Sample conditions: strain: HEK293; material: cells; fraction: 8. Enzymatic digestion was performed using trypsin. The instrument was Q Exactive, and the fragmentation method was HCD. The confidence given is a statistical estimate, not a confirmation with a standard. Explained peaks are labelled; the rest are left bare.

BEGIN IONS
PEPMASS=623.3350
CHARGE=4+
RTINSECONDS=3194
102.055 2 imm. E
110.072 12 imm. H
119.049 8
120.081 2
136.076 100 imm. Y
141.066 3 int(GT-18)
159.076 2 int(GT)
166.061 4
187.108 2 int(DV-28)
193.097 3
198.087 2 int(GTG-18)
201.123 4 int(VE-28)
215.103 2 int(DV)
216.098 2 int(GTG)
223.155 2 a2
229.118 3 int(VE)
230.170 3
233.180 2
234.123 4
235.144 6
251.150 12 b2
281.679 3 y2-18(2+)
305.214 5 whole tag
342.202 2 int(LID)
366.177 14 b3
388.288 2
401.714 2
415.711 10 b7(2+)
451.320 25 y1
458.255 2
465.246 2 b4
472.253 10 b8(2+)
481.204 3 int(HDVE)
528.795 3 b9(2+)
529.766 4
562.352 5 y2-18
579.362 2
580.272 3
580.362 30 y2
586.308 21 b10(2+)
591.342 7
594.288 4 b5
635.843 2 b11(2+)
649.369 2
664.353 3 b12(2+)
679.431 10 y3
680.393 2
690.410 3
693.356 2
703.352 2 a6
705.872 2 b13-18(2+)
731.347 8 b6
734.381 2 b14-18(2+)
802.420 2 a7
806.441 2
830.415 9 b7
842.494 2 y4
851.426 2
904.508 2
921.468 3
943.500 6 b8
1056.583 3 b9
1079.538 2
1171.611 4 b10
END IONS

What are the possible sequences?
LHDVEHVLIDVGTGYYVEK(tmtpro) (prob. 99%)

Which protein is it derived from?
Prefoldin subunit 5 (PFDN5, Q99471), residues 76 to 94.

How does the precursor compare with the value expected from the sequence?
The calculated m/z comes out at 623.3354, for an error of -0.7 ppm.

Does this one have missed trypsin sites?
No missed sites.

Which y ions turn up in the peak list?
y1, y2, y3 and y4.